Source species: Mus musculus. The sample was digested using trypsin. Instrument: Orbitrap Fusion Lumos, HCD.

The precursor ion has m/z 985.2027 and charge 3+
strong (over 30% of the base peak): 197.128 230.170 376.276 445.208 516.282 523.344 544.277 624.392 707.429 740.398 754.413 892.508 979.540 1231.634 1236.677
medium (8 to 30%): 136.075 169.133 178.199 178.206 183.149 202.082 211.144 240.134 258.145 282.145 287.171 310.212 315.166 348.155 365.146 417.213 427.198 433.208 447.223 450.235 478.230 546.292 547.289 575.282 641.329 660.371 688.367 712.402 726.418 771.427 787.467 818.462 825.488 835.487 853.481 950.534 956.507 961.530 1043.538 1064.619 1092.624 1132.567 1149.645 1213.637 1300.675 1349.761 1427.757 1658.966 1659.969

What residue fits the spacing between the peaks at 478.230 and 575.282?
The gap amounts to 97.052; the matching residue is proline (P) at residue mass 97.053.

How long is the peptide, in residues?
26 residues long.

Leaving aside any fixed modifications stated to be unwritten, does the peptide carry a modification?
Yes, this peptide carries oxidation on M23 and a TMT 6/10/11-plex tag on K26.

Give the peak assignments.
376.276 y1
523.344 y2
624.392 y3
771.427 y4
956.507 y6
1043.538 y7
1213.637 y9
1300.675 y10
365.146 b4
478.230 b5
575.282 b6
688.367 b7
1132.567 b11
1231.634 b12
1427.757 b14
707.429 y4-CH4SO
835.487 y5-CH4SO
892.508 y6-CH4SO
979.540 y7-CH4SO
1092.624 y8-CH4SO
1149.645 y9-CH4SO
1236.677 y10-CH4SO
1349.761 y11-CH4SO
1658.966 y14-CH4SO
853.481 y14-NH3^2
450.235 a5
547.289 a6
660.371 a7
202.082 int SGG
240.134 int LSG-H2O
258.145 int LSG
282.145 int PPS
310.212 int PVI
315.166 int SGGL
348.155 int PSY
445.208 int PPSY
447.223 int PSYV
544.277 int PPSYV
641.329 int PPSYVP
136.075 Y immonium
230.170 intact tag
1659.969 y14-CH4SO isotope

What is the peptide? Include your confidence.
YSGGLPLPPSYVPVILSGLSGQM(+15.99)TFK(+229.16)
Estimated probability: 99%

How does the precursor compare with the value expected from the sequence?
Theoretical m/z = 985.2031, thus error = -0.4 ppm.